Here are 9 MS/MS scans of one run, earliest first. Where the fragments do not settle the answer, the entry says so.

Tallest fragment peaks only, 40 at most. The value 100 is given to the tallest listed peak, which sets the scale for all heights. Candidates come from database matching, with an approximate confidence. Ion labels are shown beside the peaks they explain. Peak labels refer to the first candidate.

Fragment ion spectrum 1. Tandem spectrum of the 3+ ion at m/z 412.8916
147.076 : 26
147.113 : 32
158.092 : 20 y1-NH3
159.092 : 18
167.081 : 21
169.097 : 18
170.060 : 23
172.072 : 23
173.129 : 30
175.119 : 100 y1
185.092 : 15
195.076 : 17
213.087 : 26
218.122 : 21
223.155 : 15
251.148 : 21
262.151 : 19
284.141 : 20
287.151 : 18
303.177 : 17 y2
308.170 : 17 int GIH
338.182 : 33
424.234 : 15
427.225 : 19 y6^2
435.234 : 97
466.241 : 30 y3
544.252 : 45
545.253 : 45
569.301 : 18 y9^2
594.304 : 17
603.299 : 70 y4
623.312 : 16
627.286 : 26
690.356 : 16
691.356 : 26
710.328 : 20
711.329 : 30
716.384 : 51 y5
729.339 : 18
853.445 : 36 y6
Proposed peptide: VNGIHLHYQR
Match confidence: 99%
Other candidates: -
PTMs: none | Specificity: one end was not made by the enzyme

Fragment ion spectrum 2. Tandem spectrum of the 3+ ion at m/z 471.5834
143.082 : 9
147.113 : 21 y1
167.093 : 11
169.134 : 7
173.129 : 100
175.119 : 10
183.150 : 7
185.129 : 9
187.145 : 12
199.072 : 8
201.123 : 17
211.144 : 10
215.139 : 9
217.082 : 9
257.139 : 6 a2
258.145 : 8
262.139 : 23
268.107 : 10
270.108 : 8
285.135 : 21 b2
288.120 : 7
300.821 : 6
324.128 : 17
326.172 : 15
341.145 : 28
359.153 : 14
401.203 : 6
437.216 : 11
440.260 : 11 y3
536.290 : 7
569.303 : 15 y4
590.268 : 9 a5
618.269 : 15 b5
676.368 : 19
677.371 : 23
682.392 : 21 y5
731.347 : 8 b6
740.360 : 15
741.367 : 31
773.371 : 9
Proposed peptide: FHADFLLEH(+57.02)VK
Match confidence: 70%
Other candidates: anything else (30%)

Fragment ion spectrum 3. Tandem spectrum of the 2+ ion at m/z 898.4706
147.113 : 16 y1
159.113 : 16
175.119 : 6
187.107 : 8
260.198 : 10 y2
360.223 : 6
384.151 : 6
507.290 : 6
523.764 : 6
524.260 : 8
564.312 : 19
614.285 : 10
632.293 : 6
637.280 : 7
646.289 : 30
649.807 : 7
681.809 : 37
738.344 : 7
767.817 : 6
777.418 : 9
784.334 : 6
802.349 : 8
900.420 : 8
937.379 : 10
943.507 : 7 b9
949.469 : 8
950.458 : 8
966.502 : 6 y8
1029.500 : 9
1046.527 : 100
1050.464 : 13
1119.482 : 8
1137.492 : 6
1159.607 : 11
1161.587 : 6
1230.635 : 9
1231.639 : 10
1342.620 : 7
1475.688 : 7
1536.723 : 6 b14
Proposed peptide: KAGTEETILYSDIDLK
Match confidence: 70%
Other candidates: anything else (30%)

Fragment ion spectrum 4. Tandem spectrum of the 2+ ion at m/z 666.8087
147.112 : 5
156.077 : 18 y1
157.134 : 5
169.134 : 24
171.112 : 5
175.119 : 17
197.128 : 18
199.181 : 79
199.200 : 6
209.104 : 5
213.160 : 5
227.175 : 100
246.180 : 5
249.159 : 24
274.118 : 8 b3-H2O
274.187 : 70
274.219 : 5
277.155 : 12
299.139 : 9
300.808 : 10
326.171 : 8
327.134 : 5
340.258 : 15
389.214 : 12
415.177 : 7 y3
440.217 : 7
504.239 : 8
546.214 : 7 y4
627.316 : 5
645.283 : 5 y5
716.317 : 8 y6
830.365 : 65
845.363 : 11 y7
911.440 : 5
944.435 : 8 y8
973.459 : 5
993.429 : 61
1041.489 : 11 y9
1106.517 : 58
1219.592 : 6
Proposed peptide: GSFPVEAVMMQH
Match confidence: 90%
Other candidates: -
PTMs: none | Specificity: one end was not made by the enzyme

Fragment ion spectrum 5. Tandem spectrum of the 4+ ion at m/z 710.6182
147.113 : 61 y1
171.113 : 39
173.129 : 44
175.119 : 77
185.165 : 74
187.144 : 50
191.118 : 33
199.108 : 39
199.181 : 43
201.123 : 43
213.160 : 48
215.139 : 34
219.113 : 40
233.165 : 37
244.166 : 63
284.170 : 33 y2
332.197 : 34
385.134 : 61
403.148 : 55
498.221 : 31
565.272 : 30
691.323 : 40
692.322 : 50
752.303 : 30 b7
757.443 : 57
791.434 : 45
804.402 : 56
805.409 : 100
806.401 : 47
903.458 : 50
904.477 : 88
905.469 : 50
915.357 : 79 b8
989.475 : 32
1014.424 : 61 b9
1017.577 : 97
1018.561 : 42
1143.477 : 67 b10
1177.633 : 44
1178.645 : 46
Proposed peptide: VMDHPGN(+0.98)YVEPTIVTGLVHDAPIVHK
Match confidence: 55%
Other candidates: anything else (45%)

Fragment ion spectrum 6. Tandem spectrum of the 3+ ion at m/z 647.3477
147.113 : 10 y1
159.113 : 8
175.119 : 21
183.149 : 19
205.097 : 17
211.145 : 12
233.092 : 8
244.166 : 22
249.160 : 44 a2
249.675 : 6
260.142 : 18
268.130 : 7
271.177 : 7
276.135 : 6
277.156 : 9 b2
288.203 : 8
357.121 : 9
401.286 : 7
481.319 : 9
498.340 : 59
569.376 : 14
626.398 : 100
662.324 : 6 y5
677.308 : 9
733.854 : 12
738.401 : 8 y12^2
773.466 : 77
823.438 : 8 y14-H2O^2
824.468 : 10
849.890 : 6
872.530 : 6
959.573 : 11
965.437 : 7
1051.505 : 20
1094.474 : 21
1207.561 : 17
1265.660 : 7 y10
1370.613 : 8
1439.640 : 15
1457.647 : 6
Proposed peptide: YLSTPIFSK(+57.02)LAQWSNK
Match confidence: 35%
Other candidates: anything else (65%)

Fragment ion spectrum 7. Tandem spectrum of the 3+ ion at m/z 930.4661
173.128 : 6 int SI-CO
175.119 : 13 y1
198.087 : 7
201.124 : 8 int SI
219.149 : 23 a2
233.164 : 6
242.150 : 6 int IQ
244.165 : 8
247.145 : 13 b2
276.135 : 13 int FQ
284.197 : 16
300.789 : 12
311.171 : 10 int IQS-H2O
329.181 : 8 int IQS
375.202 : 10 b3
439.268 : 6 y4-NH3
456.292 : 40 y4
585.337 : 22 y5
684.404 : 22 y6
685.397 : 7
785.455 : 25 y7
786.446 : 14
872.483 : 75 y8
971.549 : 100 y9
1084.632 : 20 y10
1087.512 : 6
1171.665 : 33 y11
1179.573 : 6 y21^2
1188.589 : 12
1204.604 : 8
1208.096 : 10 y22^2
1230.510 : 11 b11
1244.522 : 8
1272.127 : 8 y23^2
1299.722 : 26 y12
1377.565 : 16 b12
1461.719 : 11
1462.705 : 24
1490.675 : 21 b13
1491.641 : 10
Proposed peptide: VFQGNANYAENFIQSIVSTVEPALR, carrying a sodium ion in place of a proton (+21.982 Da) at an undetermined site
Match confidence: 90%
Other candidates: -

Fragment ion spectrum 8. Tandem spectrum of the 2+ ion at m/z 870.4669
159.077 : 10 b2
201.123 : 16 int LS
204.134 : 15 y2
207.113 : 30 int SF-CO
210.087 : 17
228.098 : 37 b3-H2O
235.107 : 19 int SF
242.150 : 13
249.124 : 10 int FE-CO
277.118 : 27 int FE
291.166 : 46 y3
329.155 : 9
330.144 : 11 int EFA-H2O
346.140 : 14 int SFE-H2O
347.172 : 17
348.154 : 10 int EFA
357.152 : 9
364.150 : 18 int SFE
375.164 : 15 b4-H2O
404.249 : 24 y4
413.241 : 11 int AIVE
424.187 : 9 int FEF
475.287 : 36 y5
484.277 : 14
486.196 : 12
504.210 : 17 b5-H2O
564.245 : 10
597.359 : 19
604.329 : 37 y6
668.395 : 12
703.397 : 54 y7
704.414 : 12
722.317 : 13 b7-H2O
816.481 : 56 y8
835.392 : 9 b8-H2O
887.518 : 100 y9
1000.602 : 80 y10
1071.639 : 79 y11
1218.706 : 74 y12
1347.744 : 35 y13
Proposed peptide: GTSFEFALAIVEALSGK
Match confidence: 99%
Other candidates: -
PTMs: none | Specificity: one end was not made by the enzyme

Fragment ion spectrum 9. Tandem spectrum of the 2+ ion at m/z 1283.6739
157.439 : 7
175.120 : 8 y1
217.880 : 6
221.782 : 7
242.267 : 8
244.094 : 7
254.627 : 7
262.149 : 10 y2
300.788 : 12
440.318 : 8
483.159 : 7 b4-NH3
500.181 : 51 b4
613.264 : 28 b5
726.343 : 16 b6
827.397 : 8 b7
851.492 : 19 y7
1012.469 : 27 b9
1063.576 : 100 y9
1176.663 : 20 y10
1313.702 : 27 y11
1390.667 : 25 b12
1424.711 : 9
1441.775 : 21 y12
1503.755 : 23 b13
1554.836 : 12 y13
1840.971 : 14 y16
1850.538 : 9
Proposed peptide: C(+57.02)LN(-17.03)ELITNALQHIPDVITYLSR
Match confidence: 70%
Other candidates: anything else (30%)

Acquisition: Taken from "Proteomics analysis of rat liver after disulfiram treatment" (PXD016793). The sample analysed here came from Rattus norvegicus. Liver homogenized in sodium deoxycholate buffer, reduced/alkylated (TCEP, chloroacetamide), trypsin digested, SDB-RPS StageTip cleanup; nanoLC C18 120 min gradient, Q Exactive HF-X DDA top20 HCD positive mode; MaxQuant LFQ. Conditions of this sample: strain: Sprague-Dawley; material: liver; treatment: disulfiram; dose: 100 mg/kg body weight; medium: standard diet; time: 12 weeks. The proteins had been digested by trypsin. Fragmentation method: HCD.